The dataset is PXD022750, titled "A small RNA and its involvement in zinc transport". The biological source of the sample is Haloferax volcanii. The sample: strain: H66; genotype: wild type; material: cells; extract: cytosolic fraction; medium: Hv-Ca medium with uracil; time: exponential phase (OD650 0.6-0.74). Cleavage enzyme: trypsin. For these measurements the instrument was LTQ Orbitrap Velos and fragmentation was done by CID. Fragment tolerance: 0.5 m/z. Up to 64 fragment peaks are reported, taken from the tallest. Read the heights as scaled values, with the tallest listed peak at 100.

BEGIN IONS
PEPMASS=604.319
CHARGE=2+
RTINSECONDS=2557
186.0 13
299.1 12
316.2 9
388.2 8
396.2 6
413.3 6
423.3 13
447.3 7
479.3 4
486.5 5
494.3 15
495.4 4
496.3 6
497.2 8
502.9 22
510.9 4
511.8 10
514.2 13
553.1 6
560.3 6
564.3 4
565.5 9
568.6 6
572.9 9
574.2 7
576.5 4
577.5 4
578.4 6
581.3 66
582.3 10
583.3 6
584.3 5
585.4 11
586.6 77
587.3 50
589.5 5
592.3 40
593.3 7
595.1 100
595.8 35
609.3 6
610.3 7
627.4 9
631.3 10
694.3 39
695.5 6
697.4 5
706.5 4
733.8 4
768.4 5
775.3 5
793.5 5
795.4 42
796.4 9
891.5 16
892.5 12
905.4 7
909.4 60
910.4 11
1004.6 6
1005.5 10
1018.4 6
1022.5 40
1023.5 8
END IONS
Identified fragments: y3 +FEK (423.3); y4 +A (494.3); y5 +S (581.3); y6 +I (694.3); y7 +T (795.4); y8 +N (909.4); y9 +L (1022.5); y9^2 (511.8); b2 +AN (186.0); b3 +L (299.1); b4 +N (413.3); b5 +T (514.2); b6 +I (627.4); y5-NH3 (564.3); y8-H2O (891.5); y9-H2O (1004.6); y9-NH3 (1005.5); y9-H2O^2 (502.9); b4-NH3 (396.2); b5-H2O (496.3); b5-NH3 (497.2); b6-H2O (609.3); b6-NH3 (610.3); b7-NH3 (697.4); b8-NH3 (768.4); parent-H2O^2 (595.1); y4 iso1 (495.4); y5 iso1 (582.3); y6 iso1 (695.5); y7 iso1 (796.4); y8 iso1 (910.4); y9 iso1 (1023.5)
Leading candidate: ANLNTISAFEK
Probability correct: 99%
Alternatives: none in contention
Molecular formula: C53H86N14O18 | Calculated monoisotopic mass: 1206.6245 Da | Intensity explained: 60% | Bond coverage: 7 of 10 | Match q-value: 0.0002